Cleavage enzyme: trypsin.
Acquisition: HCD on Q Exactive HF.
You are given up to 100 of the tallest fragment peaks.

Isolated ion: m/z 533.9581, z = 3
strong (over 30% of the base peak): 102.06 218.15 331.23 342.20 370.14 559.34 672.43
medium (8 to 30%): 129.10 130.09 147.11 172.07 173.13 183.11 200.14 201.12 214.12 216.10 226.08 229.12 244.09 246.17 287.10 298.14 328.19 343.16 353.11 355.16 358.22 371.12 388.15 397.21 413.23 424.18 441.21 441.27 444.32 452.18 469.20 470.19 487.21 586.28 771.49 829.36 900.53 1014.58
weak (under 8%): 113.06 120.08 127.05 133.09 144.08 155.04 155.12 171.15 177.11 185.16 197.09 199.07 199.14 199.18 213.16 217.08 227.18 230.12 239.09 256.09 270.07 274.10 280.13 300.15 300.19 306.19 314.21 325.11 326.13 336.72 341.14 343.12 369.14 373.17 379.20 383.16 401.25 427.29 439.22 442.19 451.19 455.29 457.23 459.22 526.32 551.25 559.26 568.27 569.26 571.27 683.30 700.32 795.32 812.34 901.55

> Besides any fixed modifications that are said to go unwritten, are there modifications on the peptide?
No modifications to list.

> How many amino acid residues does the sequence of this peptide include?
Residue count: 15.

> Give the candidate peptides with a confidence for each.
1. NGDTVVNEVLDIIAK - 0.99

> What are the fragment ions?
672.43: y6, 218.15: y2, 102.06: E immonium, 559.34: y5, 342.20: EVL internal, 331.23: y3, 370.14: b4-H2O, 469.20: b5-H2O, 244.09: NE internal, 771.49: y7, 172.07: b2, 388.15: b4, 229.12: EV internal, 201.12: y2-NH3, 147.11: y1, 444.32: y4, 487.21: b5, 343.16: VNE internal, 287.10: b3, 226.08: NE-H2O internal, 129.10: y1-H2O, 214.12: VN internal, 371.12: b4-NH3, 130.09: y1-NH3, 328.19: VLD internal, 216.10: NE-CO internal, 1014.58: y9, 900.53: y8, 586.28: b6, 829.36: b8, 441.27: VLDI internal, 200.14: y2-H2O, 144.08: a2, 256.09: GDT-H2O internal, 217.08: DT internal, 812.34: b8-NH3, 185.16: VL-CO internal, 569.26: b6-NH3, 199.07: DT-H2O internal, 455.29: LDII internal, 314.21: y3-NH3, 274.10: GDT internal, 457.23: EVLD internal, 227.18: II internal, 568.27: b6-H2O, 171.15: VV-CO internal, 373.17: GDTV internal, 427.29: y4-NH3, 155.04: b2-NH3, 199.14: VV internal, 270.07: b3-NH3, 213.16: VL internal, 459.22: a5, 683.30: b7-NH3, 700.32: b7, 336.72: y6²⁺, 199.18: II-CO internal

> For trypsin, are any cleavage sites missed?
No missed sites.

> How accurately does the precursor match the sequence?
With a calculated m/z of 533.9578, the error comes to +0.6 ppm.

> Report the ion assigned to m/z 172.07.
m/z 172.07 corresponds to b2, i.e. the first 2 residues (NG), charge 1+.